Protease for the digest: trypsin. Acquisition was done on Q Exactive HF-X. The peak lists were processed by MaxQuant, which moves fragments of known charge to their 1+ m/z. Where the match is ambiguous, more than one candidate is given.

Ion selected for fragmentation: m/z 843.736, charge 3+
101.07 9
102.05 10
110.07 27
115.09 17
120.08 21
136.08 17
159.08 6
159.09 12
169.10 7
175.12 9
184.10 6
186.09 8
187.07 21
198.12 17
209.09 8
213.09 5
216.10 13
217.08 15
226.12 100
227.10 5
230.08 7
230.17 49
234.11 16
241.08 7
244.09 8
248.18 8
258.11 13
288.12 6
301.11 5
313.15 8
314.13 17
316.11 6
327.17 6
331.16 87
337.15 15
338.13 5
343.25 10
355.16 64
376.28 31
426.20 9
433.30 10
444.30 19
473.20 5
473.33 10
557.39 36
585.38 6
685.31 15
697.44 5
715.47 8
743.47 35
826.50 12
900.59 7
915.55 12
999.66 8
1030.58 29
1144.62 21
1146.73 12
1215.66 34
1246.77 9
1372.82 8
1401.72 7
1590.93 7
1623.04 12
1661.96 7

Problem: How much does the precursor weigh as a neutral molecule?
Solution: Applying (m/z − 1.00728) × 3 yields 2528.186 Da.

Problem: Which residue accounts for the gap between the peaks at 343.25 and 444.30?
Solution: A difference of 101.05 is observed; it matches threonine (T), residue mass 101.05.

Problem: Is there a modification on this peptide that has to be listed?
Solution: Yes, list a TMT 6/10/11-plex tag on the N-terminus.

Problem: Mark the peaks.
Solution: 234.11 y2 +QS | 331.16 y3 +P | 685.31 y6 +PQE | 343.25 b1 +[+229.1629]-L | 444.30 b2 +T | 557.39 b3 +L | 743.47 b4 +W | 915.55 b6 +TA | 1030.58 b7 +D | 1144.62 b8 +N | 1215.66 b9 +A | 1401.72 b11 +GE | 216.10 y2-H2O | 217.08 y2-NH3 | 313.15 y3-H2O | 314.13 y3-NH3 | 826.50 b5-H2O | 715.47 a4 | 244.09 int(EGG) | 258.11 int(AGE) | 288.12 int(TAD) | 301.11 int(ADN) | 316.11 int(GEE) | 337.15 int(PQE-H2O) | 355.16 int(PQE) | 426.20 int(EAPQ) | 101.07 imm(Q) | 102.05 imm(E) | 159.09 imm(W) | 230.17 whole tag

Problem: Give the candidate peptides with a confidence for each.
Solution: [+229.1629]-LTLWTADNAGEEGGEAPQEPQS
Posterior probability: 0.99

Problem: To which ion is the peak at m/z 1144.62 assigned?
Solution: m/z 1144.62 is labelled b8, which refers to the first 8 residues (LTLWTADN), charge 1+.